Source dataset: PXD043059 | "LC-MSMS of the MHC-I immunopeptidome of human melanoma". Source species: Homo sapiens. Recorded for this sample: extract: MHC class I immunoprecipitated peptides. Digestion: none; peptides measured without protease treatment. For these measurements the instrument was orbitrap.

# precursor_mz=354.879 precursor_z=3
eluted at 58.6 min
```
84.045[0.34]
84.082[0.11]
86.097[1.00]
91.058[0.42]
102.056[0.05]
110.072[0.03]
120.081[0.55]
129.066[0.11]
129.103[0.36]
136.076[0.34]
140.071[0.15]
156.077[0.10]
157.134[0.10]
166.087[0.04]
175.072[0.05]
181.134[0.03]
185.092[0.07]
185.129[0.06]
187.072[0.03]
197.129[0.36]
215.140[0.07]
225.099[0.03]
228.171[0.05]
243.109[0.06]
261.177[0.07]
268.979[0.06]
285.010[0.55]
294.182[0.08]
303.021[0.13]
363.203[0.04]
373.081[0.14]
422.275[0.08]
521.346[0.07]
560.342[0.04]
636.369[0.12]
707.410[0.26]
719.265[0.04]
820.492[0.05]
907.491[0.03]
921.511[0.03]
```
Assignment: EIIADVKKF
How sure: secure, 99%
Elemental formula: C50H83N11O14
Calculated monoisotopic mass: 1061.6121 Da
Intensity explained: 46%
Cleavages seen: 7 of 8
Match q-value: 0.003
Source protein: Ran-binding protein 17 (RANBP17, Q9H2T7)
Protein positions: 131-139
Taxon: Homo sapiens
Neutral mass: 1061.615 Da
Residues whose order the peaks leave open: E1-I2
Annotation: 166.087 -> y1; 294.182 -> y2; 422.275 -> y3; 521.346 -> y4; 261.177 -> y4 2+; 636.369 -> y5; 707.410 -> y6; 820.492 -> y7; 102.056 -> a1; 215.140 -> a2; 84.045 -> E-H2O immonium; 84.082 -> K-NH3 immonium; 86.097 -> L/I immonium; 120.081 -> F immonium